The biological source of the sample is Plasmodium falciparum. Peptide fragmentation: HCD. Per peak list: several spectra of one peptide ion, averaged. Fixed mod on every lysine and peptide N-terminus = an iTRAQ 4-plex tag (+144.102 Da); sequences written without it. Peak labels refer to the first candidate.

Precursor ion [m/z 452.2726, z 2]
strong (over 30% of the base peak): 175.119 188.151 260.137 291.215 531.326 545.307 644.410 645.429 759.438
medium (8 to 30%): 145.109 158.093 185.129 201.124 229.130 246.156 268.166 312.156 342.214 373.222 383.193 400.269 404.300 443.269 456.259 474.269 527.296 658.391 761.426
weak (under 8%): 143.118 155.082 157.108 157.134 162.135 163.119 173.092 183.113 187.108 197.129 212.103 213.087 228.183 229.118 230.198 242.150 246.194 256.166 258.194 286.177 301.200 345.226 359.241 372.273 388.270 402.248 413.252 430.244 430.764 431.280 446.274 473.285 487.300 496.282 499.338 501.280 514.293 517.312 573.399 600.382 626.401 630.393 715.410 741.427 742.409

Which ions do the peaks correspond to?
y1 = 175.119, y2 = 246.156, y3 = 359.241, y5 = 531.326, y6 = 644.410, b1 = 260.137, b2 = 373.222, b3 = 474.269, b4 = 545.307, b5 = 658.391, y1-H2O = 157.108, y1-NH3 = 158.093, y2-NH3 = 229.130, y3-NH3 = 342.214, y4-NH3 = 413.252, y6-H2O = 626.401, b3-H2O = 456.259, b4-H2O = 527.296, a2 = 345.226, a3 = 446.274, a4 = 517.312, a5 = 630.393, p-H2O(2+) = 443.269, int. TA-H2O = 155.082, int. AL-CO = 157.134, int. TA = 173.092, int. AL = 185.129, int. ALA = 256.166, int. LTA-H2O = 268.166, int. LTA = 286.177, intact tag = 145.109

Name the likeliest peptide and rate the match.
DLTALAR (prob. 99%)

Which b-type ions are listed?
b1, b2, b3, b4 and b5.

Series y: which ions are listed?
y1, y2, y3, y5 and y6.